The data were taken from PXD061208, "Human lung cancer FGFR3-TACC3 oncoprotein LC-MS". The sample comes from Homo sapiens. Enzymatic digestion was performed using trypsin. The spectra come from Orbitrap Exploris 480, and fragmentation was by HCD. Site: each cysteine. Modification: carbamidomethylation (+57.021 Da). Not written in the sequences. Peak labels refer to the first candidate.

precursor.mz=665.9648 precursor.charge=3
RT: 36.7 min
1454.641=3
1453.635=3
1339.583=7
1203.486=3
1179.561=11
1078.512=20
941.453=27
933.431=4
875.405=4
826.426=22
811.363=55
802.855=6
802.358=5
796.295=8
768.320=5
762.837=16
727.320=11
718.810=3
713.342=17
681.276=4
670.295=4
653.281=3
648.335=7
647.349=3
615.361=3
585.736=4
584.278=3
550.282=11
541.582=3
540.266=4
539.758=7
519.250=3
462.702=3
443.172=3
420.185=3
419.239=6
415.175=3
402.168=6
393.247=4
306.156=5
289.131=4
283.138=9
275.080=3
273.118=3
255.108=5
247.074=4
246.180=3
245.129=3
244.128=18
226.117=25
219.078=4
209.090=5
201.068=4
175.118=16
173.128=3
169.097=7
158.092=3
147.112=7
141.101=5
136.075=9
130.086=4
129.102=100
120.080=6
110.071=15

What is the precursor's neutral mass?
1994.873 Da, where the mass equals 3 times (m/z − 1.00728).

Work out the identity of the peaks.
175.12 y1 +R
306.16 y2 +M
419.24 y3 +I
550.28 y4 +M
713.34 y5 +Y
826.43 y6 +L
941.45 y7 +D
1078.51 y8 +H
539.76 y8++
1179.56 y9 +T
1339.58 y10 +C
670.30 y10++
1453.64 y11 +N
727.32 y11++
762.84 y12++ +A
811.36 y13++ +P
875.41 y14++ +K
247.07 b2 +MD
585.74 b10++
158.09 y1-NH3
289.13 y2-NH3
718.81 y11-NH3++
802.36 y13-H2O++
802.86 y13-NH3++
219.08 a2
141.10 PA-CO internal
169.10 PA internal
244.13 DK internal
245.13 MI internal
275.08 NC internal
283.14 PAN internal
681.28 PANCTH internal
110.07 imm H
136.08 imm Y
1454.64 y11 iso1

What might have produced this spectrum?
MDKPANCTHDLYMIMR
How sure: 0.99

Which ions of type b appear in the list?
b2 and b10.